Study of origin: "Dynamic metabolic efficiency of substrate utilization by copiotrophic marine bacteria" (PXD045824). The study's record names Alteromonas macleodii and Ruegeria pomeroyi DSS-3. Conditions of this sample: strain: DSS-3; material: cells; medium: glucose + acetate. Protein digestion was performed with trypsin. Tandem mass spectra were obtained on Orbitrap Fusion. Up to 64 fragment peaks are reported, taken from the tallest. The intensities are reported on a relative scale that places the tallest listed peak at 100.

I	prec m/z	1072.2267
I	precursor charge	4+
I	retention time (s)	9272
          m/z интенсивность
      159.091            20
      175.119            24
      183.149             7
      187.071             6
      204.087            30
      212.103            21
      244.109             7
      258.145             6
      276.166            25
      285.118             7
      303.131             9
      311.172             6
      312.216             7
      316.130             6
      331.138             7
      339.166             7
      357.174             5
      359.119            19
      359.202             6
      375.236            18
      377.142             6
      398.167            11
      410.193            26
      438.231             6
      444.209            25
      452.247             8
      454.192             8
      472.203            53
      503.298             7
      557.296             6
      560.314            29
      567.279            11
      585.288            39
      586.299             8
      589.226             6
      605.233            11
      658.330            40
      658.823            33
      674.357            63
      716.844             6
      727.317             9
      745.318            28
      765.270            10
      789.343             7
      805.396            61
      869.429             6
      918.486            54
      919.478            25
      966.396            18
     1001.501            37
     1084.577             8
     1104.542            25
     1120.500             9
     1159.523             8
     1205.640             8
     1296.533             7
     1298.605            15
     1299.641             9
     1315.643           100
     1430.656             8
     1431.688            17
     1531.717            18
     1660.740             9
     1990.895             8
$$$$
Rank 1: DEGGLIC[Carbamidomethyl]PMFNDFVDAVSNTLSGWETDPNGELMNGQVTR
Certainty: fairly confident
Chemical formula: C182H277N49O65S3
Calculated mass: 4284.9038 Da
Bonds covered: 18 of 38
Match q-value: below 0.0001
Source protein: Peptide/nickel/opine uptake family ABC transporter, periplasmic substrate-binding protein (SPO2995, Q5LP55)
Observed mass: 4284.878 Da
Annotation: {"1315.643": "y12", "674.357": "y6", "805.396": "y7", "918.486": "y8", "472.203": "b5", "658.330": "y12(2+)", "585.288": "b6", "560.314": "y5", "745.318": "b7", "1104.542": "y10", "444.209": "a5", "276.166": "y2", "175.119": "y1", "212.103": "int(PN)", "159.091": "W immonium", "359.119": "b4", "1531.717": "y14", "375.236": "y3", "1298.605": "y12-NH3", "398.167": "int(PNGE)", "567.279": "b6-H2O", "727.317": "b7-H2O", "303.131": "int(SNT)", "1660.740": "y15", "454.192": "b5-H2O", "1990.895": "y18", "1430.656": "y13", "503.298": "y4", "285.118": "int(SNT-H2O)", "244.109": "int(GW)", "331.138": "int(SGW)", "316.130": "int(WE)", "258.145": "int(AVS)", "187.071": "int(EG)", "377.142": "int(FND)", "557.296": "a6", "357.174": "int(EGGL)"}